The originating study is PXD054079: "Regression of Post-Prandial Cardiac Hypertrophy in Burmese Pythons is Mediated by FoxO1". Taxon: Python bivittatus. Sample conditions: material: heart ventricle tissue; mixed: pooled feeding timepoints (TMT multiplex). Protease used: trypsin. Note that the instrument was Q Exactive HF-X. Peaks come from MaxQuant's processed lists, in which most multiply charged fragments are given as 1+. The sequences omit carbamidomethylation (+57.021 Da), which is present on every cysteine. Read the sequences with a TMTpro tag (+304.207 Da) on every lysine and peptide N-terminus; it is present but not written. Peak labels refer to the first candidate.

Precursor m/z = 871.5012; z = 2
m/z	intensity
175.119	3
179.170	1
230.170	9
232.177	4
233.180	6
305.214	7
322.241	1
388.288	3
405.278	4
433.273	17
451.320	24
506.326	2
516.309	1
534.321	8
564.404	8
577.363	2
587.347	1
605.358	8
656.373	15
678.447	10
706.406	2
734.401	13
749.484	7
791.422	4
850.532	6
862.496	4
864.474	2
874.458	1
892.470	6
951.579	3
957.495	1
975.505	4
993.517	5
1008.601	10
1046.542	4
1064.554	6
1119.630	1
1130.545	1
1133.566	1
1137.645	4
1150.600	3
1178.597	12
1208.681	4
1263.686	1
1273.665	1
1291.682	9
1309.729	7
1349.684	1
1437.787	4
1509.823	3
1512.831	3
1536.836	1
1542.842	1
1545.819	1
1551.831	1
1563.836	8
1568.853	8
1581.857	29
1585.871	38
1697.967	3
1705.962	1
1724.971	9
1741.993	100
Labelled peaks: 451.320 y1 +K, 564.404 y2 +I, 678.447 y3 +N, 749.484 y4 +A, 850.532 y5 +T, 951.579 y6 +T, 1008.601 y7 +G, 1137.645 y8 +E, 1208.681 y9 +A, 1309.729 y10 +T, 433.273 b1 +Q, 534.321 b2 +T, 605.358 b3 +A, 734.401 b4 +E, 791.422 b5 +G, 892.470 b6 +T, 993.517 b7 +T, 1064.554 b8 +A, 1178.597 b9 +N, 1291.682 b10 +I, 1119.630 y8-H2O, 516.309 b2-H2O, 587.347 b3-H2O, 874.458 b6-H2O, 975.505 b7-H2O, 1046.542 b8-H2O, 1273.665 b10-H2O, 405.278 a1, 506.326 a2, 577.363 a3, 706.406 a4, 864.474 a6, 1150.600 a9, 1263.686 a10, 862.496 parent-H2O²⁺, 1741.993 parent, 305.214 tag ion
Interpretation: QTAEGTTANIK
Confidence: confident
Mods: only the fixed ones; Formula: C62[13C]14H130N16[15N]4O25; Calculated mass: 1740.9867 Da; Intensity explained: 67%; Bonds covered: 10 of 10; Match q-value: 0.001; Precursor neutral mass: 1740.988 Da; Peptide ends: one end was not made by the enzyme; Residues whose order the peaks leave open: none